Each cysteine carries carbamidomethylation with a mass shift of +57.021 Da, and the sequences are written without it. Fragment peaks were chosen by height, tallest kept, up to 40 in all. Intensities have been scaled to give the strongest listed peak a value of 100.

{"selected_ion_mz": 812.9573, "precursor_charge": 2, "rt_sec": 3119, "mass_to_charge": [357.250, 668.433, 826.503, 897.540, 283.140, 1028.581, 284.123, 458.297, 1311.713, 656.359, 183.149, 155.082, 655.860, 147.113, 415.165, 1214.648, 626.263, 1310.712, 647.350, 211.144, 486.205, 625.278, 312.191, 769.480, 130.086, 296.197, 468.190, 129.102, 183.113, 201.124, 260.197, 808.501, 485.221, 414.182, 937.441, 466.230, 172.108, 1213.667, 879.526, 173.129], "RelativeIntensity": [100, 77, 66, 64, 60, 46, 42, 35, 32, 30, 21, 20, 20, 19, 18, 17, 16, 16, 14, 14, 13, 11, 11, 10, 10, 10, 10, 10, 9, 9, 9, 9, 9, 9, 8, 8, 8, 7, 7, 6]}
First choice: ISLPGQMAGTPITPLK selected as M+1
Confidence: probable, 90%
Next best: none
Modified residues: none; Molecular formula: C73H126N18O21S; Calculated mass: 1622.9066 Da; Cleavages seen: 12 of 15; Organism: Homo sapiens; Neutral mass: 1623.900 Da (M+1 peak); Residues whose order the peaks leave open: I1-S2, G5-Q6, P11-I12
Peak identities:
m/z 129.102: y1-H2O
m/z 130.086: y1-NH3
m/z 147.113: y1
m/z 155.082: PG internal
m/z 173.129: a2
m/z 183.113: b2-H2O
m/z 183.149: LP-CO internal
m/z 201.124: b2
m/z 211.144: LP internal
m/z 260.197: y2
m/z 283.140: PGQ internal
m/z 296.197: b3-H2O
m/z 312.191: TPI internal
m/z 357.250: y3
m/z 414.182: PGQM internal
m/z 458.297: y4
m/z 485.221: PGQMA internal
m/z 647.350: y13-NH3++
m/z 655.860: y13++
m/z 656.359: y13++ isotope
m/z 668.433: y6
m/z 769.480: y7
m/z 808.501: y8-H2O
m/z 826.503: y8
m/z 879.526: y9-H2O
m/z 897.540: y9
m/z 1028.581: y10
m/z 1213.667: y12
m/z 1310.712: y13
m/z 1311.713: y13 isotope

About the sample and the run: Material from Homo sapiens was analysed. Protein digestion was performed with trypsin. The spectra were recorded with HCD fragmentation.